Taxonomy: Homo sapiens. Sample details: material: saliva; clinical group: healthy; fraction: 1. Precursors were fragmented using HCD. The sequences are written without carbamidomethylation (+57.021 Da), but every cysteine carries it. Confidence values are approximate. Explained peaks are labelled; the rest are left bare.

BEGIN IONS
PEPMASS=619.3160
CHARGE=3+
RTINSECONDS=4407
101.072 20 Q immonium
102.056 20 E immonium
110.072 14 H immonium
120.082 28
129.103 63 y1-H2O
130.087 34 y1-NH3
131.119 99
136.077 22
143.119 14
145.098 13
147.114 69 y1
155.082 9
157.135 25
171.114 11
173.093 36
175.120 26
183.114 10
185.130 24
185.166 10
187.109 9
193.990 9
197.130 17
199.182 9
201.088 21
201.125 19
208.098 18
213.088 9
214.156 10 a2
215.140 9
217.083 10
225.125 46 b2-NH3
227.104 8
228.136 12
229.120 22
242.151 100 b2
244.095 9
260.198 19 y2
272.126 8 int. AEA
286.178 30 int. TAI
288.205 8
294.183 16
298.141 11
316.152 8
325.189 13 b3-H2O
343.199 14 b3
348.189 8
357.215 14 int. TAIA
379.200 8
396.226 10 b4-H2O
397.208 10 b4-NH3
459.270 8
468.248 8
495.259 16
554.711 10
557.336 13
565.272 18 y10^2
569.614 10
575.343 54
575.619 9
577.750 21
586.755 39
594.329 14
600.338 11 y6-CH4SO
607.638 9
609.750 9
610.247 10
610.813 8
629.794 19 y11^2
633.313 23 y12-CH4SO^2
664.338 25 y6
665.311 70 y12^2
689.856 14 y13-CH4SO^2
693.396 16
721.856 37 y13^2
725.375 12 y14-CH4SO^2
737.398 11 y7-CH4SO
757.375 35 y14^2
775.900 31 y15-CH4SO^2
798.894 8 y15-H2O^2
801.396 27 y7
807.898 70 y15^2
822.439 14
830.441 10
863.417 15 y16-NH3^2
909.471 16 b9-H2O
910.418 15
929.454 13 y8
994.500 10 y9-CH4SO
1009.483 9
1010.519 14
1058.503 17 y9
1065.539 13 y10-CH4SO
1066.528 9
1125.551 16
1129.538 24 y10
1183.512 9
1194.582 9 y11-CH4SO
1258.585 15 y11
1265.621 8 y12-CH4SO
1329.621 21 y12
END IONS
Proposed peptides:
1) LQTAIAEAEQHGEM(ox)ALK	99%
Elemental formula: C78H130N22O28S
Mass error: +6.2 ppm
Explained intensity: 54%
Cleavages seen: 12 of 16
Order not fixed by the main ion series: L1-Q2, G12-A15